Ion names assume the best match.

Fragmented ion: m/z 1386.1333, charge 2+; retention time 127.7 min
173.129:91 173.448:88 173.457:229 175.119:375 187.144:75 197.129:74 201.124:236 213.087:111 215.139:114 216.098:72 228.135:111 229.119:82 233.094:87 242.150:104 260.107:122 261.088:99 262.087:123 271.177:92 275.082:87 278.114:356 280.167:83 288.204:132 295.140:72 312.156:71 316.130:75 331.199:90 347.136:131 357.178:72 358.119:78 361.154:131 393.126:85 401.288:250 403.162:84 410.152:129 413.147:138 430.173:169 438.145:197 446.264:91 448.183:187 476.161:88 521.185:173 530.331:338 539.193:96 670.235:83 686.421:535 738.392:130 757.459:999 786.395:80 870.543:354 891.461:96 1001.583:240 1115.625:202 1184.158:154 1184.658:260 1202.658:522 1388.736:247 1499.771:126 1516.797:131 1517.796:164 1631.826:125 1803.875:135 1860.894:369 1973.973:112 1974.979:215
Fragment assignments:
y(1) +R: 175.119
y(2) +L: 288.204
y(3) +L: 401.288
y(4) +E: 530.331
y(6) +GV: 686.421
y(7) +A: 757.459
y(8) +I: 870.543
y(9) +M: 1001.583
y(10) +N: 1115.625
y(11) +S: 1202.658
y(12) +W: 1388.736
y(13) +Q: 1516.797
y(14) +D: 1631.826
y(16) +GD: 1803.875
y(17) +G: 1860.894
y(18) +L: 1973.973
b(2) +YN: 278.114
b(3) +C[Carbamidomethyl]: 438.145
b(4) +T: 539.193
b(5) +M: 670.235
y(2)-NH3: 271.177
y(11)-H2O: 1184.658
y(13)-NH3: 1499.771
b(2)-H2O: 260.107
b(2)-NH3: 261.088
b(4)-H2O: 521.185
a(3): 410.152
int(VE-CO): 201.124
int(LGG): 228.135
int(VE): 229.119
int(TM): 233.094
int(QL): 242.150
int(C[Carbamidomethyl]T): 262.087
int(NC[Carbamidomethyl]): 275.082
int(AGVE): 357.178
int(TMQ): 361.154
int(C[Carbamidomethyl]TM): 393.126
int(DQW): 430.173
y(13) M+1: 1517.796
y(18) M+1: 1974.979
Peptide: YNC[Carbamidomethyl]TMQLGGDDQWSNMIAGVELLR - near certain, 99%
Elemental formula: C117H183N33O39S3 | Calculated monoisotopic mass: 2770.2513 Da | Error: +0.3 ppm | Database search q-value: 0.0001 | Measured neutral mass: 2770.252 Da

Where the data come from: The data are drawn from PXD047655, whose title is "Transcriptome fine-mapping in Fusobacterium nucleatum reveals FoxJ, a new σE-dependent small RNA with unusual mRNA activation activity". Sample from Fusobacterium nucleatum subsp. nucleatum ATCC 23726. Experimental condition: strain: ATCC 23726; material: cells; genome: NZ_CP028109.1. Digestion protease: trypsin. Instrument used: Orbitrap Fusion. Fragmentation used: HCD.